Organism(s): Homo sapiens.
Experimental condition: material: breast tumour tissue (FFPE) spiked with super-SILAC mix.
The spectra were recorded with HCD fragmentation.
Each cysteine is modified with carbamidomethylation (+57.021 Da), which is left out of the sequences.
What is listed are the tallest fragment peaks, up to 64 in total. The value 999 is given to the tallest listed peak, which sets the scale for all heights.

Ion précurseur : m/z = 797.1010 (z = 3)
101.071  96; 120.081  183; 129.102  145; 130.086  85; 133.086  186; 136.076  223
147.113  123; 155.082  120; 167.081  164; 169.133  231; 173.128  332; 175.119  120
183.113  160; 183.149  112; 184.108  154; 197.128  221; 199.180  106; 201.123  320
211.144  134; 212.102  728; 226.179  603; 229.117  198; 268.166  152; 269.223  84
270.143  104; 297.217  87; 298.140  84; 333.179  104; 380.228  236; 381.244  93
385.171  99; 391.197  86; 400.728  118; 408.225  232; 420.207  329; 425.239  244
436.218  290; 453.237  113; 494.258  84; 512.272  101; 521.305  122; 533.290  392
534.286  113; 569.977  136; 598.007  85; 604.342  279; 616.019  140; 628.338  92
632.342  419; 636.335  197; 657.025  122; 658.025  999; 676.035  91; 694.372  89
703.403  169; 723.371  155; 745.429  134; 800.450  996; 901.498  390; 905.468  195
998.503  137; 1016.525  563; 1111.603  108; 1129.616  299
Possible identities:
* [-17.0265]-QLPNPVLDSISIIDTPGILSGEK (confident)
Formula: C107H177N25O36 | Calculated mass: 2388.2788 Da | Intensity explained: 47% | Cleavages seen: 12 of 22 | Neutral mass: 2388.281 Da | Order not shown by the fragments: Q1-N4, P5-V6, D8-I12, G17-I18, G21-E22
Peak labels:
800.450: y8
1016.525: y10
632.342: b6
533.290: y5
901.498: y9
420.207: y4
1129.616: y11
436.218: b4
604.342: a6
425.239: int(PVLD)
408.225: a4
197.128: a2
636.335: int(PNPVLD)
703.403: y7
268.166: int(PGI)
129.102: y1-H2O
998.503: y10-H2O
745.429: b7
147.113: y1
521.305: int(PNPVL)
400.728: y8^2+
1111.603: y11-H2O
333.179: y3
512.272: int(PVLDS)
101.071: imm(Q)
130.086: y1-NH3